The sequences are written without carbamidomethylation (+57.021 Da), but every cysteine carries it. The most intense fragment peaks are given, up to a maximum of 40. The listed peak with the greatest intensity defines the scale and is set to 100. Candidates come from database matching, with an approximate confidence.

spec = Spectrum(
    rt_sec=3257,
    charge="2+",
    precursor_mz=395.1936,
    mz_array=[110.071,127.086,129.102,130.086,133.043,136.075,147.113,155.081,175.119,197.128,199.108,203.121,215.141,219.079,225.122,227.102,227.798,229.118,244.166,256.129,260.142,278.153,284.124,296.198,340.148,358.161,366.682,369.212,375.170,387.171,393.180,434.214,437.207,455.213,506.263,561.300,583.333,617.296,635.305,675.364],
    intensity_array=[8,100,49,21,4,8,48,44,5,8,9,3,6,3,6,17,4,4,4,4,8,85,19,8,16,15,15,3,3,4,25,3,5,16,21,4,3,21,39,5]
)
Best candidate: GPEIDMK, 99%
Mods: none | Theoretical neutral mass: 788.3738 Da | Cleavages seen: 6 of 6 | Taxon: Mus musculus | Measured neutral mass: 788.373 Da
Ion assignments:
127.086 a2
129.102 y1-H2O
130.086 y1-NH3
147.113 y1
155.081 b2
199.108 PE-CO internal
227.102 PE internal
229.118 ID internal
256.129 a3
260.142 y2-H2O
278.153 y2
284.124 b3
340.148 EID-H2O internal
358.161 EID internal
366.682 y6(2+)
375.170 y3-H2O
393.180 y3
455.213 PEID internal
506.263 y4
617.296 y5-H2O
635.305 y5

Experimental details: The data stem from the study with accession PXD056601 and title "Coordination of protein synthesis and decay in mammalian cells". Sample species: Mus musculus. Digested with trypsin. MS/MS on Orbitrap Exploris 480, fragmentation by HCD.